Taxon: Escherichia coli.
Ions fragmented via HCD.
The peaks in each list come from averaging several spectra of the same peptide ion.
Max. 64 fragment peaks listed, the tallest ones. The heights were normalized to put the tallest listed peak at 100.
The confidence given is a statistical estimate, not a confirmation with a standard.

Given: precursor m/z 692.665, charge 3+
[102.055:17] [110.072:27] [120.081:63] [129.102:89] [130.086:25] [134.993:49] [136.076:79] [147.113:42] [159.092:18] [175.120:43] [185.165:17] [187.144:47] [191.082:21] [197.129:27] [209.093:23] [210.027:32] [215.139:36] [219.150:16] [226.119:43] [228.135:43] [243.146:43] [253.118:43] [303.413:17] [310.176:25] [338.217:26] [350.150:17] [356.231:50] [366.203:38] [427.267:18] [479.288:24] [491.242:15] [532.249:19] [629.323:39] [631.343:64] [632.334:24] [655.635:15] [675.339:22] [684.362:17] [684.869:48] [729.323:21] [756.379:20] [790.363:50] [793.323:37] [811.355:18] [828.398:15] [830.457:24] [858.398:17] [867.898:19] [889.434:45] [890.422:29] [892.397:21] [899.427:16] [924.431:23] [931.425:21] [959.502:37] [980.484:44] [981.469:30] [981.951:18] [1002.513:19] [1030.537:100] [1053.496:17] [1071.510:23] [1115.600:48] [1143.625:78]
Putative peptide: LTFDGDHLATIVNM(+15.99)ENNR (prob. 90%)
Mods: oxidation on M14; Elemental formula: C87H138N26O31S; Calculated mass: 2074.9742 Da; Intensity explained: 22%; Backbone bonds with an ion: 8 of 17; Protein match: Penicillin-binding protein 1B (mrcB, P02919); Protein's organism: Escherichia coli
Peak identities:
- y1, 175.120
- y4, 532.249
- y6, 793.323
- y7, 892.397
- y16++, 931.425
- y17++, 981.951
- b2, 215.139
- b8, 899.427
- b10, 1071.510
- y6-CH4SO, 729.323
- b2-H2O, 197.129
- b10-H2O, 1053.496
- b15-H2O++, 828.398
- a2, 187.144
- imm(E), 102.055
- imm(H), 110.072
- imm(F), 120.081